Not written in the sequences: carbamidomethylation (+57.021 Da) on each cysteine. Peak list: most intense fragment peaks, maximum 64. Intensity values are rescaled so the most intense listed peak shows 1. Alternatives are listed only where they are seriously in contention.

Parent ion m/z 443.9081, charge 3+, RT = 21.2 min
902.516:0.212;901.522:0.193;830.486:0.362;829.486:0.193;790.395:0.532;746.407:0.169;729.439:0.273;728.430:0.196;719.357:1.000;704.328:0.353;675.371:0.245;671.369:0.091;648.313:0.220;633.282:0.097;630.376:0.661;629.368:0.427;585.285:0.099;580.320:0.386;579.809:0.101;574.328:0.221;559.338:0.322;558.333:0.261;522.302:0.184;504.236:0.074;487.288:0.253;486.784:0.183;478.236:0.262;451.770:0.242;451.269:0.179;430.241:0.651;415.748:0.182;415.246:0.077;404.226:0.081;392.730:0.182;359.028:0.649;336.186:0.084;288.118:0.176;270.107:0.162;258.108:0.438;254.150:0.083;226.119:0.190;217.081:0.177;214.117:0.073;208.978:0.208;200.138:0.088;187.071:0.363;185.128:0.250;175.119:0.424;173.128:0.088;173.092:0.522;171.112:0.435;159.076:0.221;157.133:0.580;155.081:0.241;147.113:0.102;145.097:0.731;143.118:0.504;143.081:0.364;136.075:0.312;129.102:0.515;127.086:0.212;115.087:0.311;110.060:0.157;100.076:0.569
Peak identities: y1 +K 147.113; y3(2+) +AA 145.097; y7 729.439; y8 +T 830.486; y8(2+) 415.748; y9 +A 901.522; y9(2+) 451.269; y11(2+) +EE 580.320; b2 +IG 171.112; y1-H2O 129.102; y2-H2O 200.138; a2 143.118
Putative peptide: IGEEATEVVLAAK (likely, 70%)

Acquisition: The biological material was derived from Burkholderia sp. H5.7(2011). Experimental condition: strain: SRS-46; genome: SAMN08567954; material: cells; treatment: untreated (no uranium); dose: 0 µM uranium; time: 1 day; medium: 4 M medium with 0.04% yeast extract. Protein digestion was performed with trypsin. MS/MS acquired on Q Exactive.